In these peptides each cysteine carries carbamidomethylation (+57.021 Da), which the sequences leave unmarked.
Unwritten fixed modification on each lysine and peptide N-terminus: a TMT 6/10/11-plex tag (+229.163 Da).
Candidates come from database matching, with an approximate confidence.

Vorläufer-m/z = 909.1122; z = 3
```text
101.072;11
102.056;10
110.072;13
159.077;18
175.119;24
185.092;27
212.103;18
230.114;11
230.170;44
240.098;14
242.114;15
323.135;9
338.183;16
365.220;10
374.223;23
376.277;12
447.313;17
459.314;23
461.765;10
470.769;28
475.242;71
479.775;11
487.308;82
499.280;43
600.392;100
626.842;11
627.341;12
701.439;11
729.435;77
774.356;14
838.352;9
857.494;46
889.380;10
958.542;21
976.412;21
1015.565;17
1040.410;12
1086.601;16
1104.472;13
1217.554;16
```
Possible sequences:
- SGILEQTGATTGVLQSDTM(+15.99)DHYR - 0.99
Mods: oxidation on M19
Elemental formula: C111[13C]4H186N31[15N]O42S
Calculated monoisotopic mass: 2724.3228 Da
Mass error: -2.9 ppm
Matched intensity: 77%
Bond coverage: 13 of 22
Protein's organism: Mus musculus
Peak assignments: 175.12 [y1], 338.18 [y2], 475.24 [y3], 838.35 [y6], 1040.41 [y8], 374.22 [b2], 487.31 [b3], 600.39 [b4], 729.44 [b5], 857.49 [b6], 958.54 [b7], 1015.57 [b8], 1086.60 [b9], 774.36 [y6-CH4SO], 889.38 [y7-CH4SO], 976.41 [y8-CH4SO], 1104.47 [y9-CH4SO], 1217.55 [y10-CH4SO], 459.31 [a3], 701.44 [a5], 159.08 [internal TG], 212.10 [internal QT-H2O], 230.11 [internal QT], 101.07 [imm Q], 102.06 [imm E], 110.07 [imm H], 230.17 [tag ion]

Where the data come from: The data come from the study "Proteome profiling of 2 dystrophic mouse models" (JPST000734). The sample is from Mus musculus. Recorded for this sample: strain: C57BL/6 background; material: tibialis anterior muscle; health: mixed: healthy and Duchenne muscular dystrophy models; multiplexed genotypes: wild type, mdx, mdx52 (3 mice each); fraction: IEF fraction 45. Digestion enzyme: trypsin. For these measurements the instrument was Q Exactive and fragmentation was done by HCD.